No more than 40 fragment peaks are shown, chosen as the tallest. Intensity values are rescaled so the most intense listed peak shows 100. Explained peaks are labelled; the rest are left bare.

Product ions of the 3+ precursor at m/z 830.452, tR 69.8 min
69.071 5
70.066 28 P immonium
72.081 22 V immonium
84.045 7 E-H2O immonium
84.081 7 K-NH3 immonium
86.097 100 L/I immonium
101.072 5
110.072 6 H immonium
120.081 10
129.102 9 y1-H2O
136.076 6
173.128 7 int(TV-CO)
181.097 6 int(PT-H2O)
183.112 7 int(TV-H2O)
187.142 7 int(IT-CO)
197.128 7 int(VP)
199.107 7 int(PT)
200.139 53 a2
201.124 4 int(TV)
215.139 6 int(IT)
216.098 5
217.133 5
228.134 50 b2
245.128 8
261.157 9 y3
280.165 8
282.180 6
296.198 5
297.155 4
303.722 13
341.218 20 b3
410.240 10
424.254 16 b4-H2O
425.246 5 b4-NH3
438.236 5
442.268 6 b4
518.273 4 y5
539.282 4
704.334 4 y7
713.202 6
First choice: NLITVPTVGTTIPHEVLGEWAGGK - 0.90
Modified residues: none
Calculated monoisotopic mass: 2488.3326 Da
Share of listed intensity explained: 79%
Protein match: Small ribosomal subunit protein uS5 (rpsE, A0ABM9MYD2)
Position in protein: 72-95
Observed mass: 2488.334 Da
Residues the ladder does not order: N1-L2, V5-L17, G18-E19, W20-A21, G22-K24

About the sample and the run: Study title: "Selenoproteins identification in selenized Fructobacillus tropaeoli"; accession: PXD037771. Organism(s): Fructobacillus tropaeoli. Cell-free extract separated by SEC (Superdex 200) with ICP-MS detection of Se; main peak collected, reduced (DTT), alkylated (iodoacetamide), trypsin digested on filter; nanoLC C18 90 min gradient, Q Exactive HF MS/MS. Recorded for this sample: strain: CRL 2034; material: cell-free extract; medium: MRSf; time: 24 h growth; extract: size-exclusion chromatography selenium peak fraction, trypsin digest. Protein digestion was performed with trypsin. Peptides were fragmented with HCD and the spectra were recorded on Q Exactive HF.